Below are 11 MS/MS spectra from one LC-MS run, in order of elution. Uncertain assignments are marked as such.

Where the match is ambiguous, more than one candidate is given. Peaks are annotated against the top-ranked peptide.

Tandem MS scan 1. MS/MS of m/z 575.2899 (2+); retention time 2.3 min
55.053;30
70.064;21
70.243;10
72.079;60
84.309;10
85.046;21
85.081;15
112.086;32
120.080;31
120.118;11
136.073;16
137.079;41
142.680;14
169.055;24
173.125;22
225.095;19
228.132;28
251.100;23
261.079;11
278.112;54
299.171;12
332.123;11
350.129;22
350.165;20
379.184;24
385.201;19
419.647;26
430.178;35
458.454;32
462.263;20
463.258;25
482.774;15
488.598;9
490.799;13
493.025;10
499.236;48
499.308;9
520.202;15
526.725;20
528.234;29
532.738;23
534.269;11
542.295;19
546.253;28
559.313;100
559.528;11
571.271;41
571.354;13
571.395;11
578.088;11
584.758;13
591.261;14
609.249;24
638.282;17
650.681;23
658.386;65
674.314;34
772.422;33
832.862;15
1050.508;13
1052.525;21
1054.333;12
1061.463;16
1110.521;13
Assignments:
- 462.26: y4+
- 559.31: y5+
- 658.39: y6+
- 772.42: y7+
- 1050.51: y9+
- 350.17: a3+
- 385.20: internal PSIS
- 70.06: P immonium
- 72.08: V immonium
- 112.09: R-NH3 immonium
- 136.07: Y immonium
Candidate: VDYNVPSISR (prob. 0.90)
Error: -15.1 ppm
Bonds covered: 5 of 9

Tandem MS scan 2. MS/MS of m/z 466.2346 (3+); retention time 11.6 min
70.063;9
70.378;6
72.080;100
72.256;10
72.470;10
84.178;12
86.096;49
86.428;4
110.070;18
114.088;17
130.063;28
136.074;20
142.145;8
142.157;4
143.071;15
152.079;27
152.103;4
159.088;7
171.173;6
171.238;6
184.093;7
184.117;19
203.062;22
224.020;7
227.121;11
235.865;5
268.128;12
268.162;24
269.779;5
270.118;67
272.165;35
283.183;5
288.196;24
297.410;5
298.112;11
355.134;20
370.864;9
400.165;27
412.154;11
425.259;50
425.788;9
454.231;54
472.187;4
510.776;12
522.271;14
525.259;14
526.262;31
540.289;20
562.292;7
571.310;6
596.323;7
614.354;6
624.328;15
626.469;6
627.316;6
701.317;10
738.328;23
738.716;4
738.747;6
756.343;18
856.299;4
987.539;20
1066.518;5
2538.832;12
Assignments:
- 288.20: y2+
- 425.26: y3+
- 540.29: y4+
- 756.34: b6+
- 522.27: y4-H2O+
- 298.11: b2-NH3+
- 412.15: b3-NH3+
- 525.26: b4-NH3+
- 624.33: b5-NH3+
- 738.33: b6-H2O+
- 72.08: V immonium
- 86.10: L/I immonium
- 110.07: H immonium
Candidate: QWNLVDTDHLR (prob. 0.90)
Error: -5.4 ppm
Bonds covered: 4 of 10

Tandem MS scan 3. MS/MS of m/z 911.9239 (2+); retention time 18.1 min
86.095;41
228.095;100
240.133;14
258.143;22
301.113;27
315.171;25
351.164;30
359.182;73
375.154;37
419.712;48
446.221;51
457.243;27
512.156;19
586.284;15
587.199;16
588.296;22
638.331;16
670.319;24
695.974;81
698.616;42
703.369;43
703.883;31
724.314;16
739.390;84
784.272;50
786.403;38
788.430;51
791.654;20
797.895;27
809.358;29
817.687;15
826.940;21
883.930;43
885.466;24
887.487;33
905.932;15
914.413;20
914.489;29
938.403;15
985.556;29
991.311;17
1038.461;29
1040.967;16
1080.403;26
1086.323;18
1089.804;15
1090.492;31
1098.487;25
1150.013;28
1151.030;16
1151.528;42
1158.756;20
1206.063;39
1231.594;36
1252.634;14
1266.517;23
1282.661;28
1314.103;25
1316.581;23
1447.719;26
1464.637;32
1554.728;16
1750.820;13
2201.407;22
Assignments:
- 809.36: y7+
- 938.40: y8+
- 1464.64: y12+
- 359.18: b4+
- 446.22: b5+
- 724.31: y12-NH3++
- 228.10: b3-H2O+
- 86.10: L/I immonium
Candidate: STGISLYYEM(ox)SDEALK (prob. 0.90)
Error: -0.5 ppm
Bonds covered: 4 of 15

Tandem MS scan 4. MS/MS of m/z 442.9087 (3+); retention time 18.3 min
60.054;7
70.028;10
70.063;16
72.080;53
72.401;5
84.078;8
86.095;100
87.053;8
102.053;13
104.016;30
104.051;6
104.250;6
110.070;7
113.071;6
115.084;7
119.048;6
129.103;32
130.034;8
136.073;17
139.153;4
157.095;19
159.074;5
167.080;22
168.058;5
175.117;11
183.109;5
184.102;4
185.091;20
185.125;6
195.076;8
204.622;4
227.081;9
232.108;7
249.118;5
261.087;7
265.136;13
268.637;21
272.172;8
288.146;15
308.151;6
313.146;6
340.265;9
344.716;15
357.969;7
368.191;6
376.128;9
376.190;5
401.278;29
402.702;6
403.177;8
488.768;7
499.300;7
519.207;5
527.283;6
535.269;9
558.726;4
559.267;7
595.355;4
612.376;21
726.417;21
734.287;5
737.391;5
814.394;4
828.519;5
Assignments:
- 175.12: y1+
- 612.38: y5+
- 726.42: y6+
- 261.09: b2+
- 595.36: y5-NH3+
- 102.05: a1+
- 368.19: internal GVNP
- 70.06: P immonium
- 72.08: V immonium
- 86.10: L/I immonium
- 87.05: N immonium
- 104.05: M immonium
Candidate: EMLAGVNPNLIR (prob. 0.90)
Error: -6.2 ppm
Bonds covered: 4 of 11

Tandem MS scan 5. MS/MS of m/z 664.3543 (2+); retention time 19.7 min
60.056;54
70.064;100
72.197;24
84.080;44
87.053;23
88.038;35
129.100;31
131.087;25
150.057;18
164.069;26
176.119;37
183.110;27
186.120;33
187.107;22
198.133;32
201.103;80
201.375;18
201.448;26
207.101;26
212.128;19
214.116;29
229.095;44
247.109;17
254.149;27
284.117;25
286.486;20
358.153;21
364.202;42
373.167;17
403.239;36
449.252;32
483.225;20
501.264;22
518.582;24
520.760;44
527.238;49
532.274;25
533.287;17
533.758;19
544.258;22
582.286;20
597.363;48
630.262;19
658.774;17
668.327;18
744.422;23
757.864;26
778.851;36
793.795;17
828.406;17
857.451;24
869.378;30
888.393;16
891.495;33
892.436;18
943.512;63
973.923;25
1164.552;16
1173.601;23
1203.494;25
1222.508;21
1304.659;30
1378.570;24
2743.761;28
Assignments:
- 943.51: y8+
- 254.15: b3+
- 129.10: a2+
- 70.06: P immonium
Candidate: GVPMEAIVEQVR (prob. 0.60)

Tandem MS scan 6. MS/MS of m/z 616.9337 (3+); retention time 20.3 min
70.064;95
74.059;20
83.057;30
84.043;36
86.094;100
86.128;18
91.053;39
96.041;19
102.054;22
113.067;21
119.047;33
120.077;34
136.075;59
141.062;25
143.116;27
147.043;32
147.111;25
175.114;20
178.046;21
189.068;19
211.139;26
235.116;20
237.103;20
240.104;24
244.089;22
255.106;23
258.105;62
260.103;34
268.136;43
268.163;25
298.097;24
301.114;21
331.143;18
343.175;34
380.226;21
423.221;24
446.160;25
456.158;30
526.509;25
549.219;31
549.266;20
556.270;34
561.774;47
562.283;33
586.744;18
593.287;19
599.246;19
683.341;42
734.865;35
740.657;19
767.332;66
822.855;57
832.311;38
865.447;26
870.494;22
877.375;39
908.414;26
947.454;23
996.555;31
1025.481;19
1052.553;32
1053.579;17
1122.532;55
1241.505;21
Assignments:
- 175.11: y1+
- 683.34: y5+
- 189.07: b2+
- 446.16: b4+
- 562.28: y9-H2O++
- 84.04: E-H2O immonium
- 86.09: L/I immonium
- 102.05: E immonium
Candidate: GMQEFDQAMQHLEER (prob. 0.90)
Error: -7.5 ppm
Bonds covered: 4 of 14

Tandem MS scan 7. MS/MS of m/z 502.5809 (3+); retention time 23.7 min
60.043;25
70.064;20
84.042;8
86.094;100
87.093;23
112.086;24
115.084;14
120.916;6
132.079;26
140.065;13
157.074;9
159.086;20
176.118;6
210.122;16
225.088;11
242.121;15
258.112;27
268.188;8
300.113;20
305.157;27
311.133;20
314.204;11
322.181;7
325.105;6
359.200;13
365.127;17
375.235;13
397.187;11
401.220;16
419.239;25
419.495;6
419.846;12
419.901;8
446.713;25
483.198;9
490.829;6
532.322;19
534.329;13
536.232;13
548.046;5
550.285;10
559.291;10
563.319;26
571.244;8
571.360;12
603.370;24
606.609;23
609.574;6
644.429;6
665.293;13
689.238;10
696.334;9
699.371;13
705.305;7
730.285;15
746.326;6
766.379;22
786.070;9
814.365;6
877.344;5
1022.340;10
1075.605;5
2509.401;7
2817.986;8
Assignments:
- 322.18: y2+
- 419.24: y3+
- 210.12: y3++
- 532.32: y4+
- 603.37: y5+
- 305.16: y2-NH3+
- 397.19: b3-H2O+
- 60.04: S immonium
- 70.06: P immonium
- 84.04: Q-NH3 immonium
- 86.09: L/I immonium
- 112.09: R-NH3 immonium
Candidate: DLWQTGSDALPFR (prob. 0.90)
Error: -6.7 ppm
Bonds covered: 4 of 12

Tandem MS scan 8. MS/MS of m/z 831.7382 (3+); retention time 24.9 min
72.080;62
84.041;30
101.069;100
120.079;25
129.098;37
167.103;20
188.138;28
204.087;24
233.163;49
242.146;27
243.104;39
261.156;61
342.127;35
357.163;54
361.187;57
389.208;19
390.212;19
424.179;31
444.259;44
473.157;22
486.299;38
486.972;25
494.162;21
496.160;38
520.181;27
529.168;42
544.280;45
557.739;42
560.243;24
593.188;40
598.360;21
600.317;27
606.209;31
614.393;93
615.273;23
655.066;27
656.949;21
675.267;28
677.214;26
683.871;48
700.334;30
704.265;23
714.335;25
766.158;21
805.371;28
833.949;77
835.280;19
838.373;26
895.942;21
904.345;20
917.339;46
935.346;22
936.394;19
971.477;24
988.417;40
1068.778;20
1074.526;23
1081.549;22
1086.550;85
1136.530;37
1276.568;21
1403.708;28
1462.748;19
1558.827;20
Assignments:
- 614.39: y5+
- 1086.55: y9+
- 600.32: y10++
- 1558.83: y13+
- 261.16: b2+
- 389.21: b3+
- 129.10: y1-H2O+
- 971.48: y8-H2O+
- 1276.57: b11-H2O+
- 233.16: a2+
- 72.08: V immonium
- 84.04: E-H2O immonium
- 101.07: Q immonium
- 120.08: F immonium
Candidate: FLQMADDNPYVIPEMDPTLRK (prob. 0.90)
Error: -6.1 ppm
Bonds covered: 6 of 20

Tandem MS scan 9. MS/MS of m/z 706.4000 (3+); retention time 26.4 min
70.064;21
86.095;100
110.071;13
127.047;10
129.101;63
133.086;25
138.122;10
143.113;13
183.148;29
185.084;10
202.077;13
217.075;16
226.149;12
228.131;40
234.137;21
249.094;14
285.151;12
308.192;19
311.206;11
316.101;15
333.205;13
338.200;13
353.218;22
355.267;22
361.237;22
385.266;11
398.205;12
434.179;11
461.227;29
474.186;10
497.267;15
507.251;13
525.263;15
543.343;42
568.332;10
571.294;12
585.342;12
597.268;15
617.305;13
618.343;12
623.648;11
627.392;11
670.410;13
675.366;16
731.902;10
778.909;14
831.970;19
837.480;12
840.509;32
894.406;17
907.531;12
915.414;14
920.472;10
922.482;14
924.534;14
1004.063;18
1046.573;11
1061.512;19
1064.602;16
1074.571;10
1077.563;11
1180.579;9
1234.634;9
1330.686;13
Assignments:
- 234.14: y2+
- 333.21: y3+
- 543.34: y5+
- 840.51: y8+
- 1064.60: y10+
- 675.37: y13++
- 731.90: y14++
- 831.97: y16++
- 228.13: b3+
- 924.53: b10+
- 129.10: y1-H2O+
- 1046.57: y10-H2O+
- 525.26: b6-NH3+
- 907.53: b10-NH3+
- 778.91: b16-H2O++
- 143.11: a2+
- 285.15: internal GLN
- 70.06: P immonium
- 86.10: L/I immonium
- 110.07: H immonium
Candidate: LGGLNSLLGVEHSPSIPIVSK (prob. 0.99)
Error: -5.2 ppm
Bonds covered: 10 of 20

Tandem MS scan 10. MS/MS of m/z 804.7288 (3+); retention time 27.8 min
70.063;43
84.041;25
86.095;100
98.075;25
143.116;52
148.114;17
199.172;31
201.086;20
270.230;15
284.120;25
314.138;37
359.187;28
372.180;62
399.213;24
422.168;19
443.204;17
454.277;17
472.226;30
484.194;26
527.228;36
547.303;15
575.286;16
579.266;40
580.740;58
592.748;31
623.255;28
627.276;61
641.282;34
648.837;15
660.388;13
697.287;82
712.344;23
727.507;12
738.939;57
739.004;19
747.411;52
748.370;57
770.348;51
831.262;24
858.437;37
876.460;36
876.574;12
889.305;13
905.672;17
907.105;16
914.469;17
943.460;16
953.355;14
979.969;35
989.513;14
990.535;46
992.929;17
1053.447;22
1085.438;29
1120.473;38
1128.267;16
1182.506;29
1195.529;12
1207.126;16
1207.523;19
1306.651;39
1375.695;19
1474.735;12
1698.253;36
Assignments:
- 547.30: y5+
- 660.39: y6+
- 747.41: y7+
- 876.46: y8+
- 989.51: y9+
- 1375.70: y13+
- 858.44: y16++
- 979.97: y18++
- 712.34: b13++
- 143.12: a2+
- 284.12: internal PGE
- 359.19: internal SLSA
- 372.18: internal DKQ
- 443.20: internal EEAI
- 484.19: internal PGEEA
- 770.35: internal PWDKQD
- 70.06: P immonium
- 84.04: E-H2O immonium
- 86.10: L/I immonium
Candidate: GIPWDKQDPGEEAIESLSAELK (prob. 0.90)
Error: -8.7 ppm
Bonds covered: 8 of 21

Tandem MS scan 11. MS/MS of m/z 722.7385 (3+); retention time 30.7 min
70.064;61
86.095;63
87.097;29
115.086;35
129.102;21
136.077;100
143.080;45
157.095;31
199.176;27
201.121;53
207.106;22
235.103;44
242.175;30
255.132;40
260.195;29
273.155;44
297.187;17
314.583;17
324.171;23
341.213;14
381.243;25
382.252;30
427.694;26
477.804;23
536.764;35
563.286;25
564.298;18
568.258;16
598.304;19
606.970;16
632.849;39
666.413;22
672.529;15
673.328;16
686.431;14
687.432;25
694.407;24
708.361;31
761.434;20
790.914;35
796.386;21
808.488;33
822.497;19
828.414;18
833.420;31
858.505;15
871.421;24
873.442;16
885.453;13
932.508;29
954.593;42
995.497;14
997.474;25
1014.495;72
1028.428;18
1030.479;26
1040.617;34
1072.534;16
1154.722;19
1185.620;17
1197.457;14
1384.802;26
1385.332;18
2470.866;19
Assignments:
- 260.20: y2+
- 686.43: y6+
- 1040.62: y10+
- 143.08: b2+
- 129.10: y1-H2O+
- 858.51: y16-NH3++
- 995.50: b9-H2O+
- 598.30: b11-H2O++
- 115.09: a2+
- 341.21: internal QLV
- 381.24: internal PGLL
- 70.06: P immonium
- 86.10: L/I immonium
- 136.08: Y immonium
Candidate: AAYQLVHTEISPGLLEAIIK (prob. 0.60)

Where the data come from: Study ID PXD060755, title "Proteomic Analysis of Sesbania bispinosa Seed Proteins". Bottom-up proteomic survey of Sesbania bispinosa seed proteins. Seed protein extract was fractionated by ammonium sulfate precipitation (30%, 60%, 90% saturation), separated by SDS-PAGE, and gel bands were digested and analysed by LC-MS/MS to catalogue the seed proteome. Protease used: trypsin. The peptides were measured on 6540 Q-TOF LC/MS.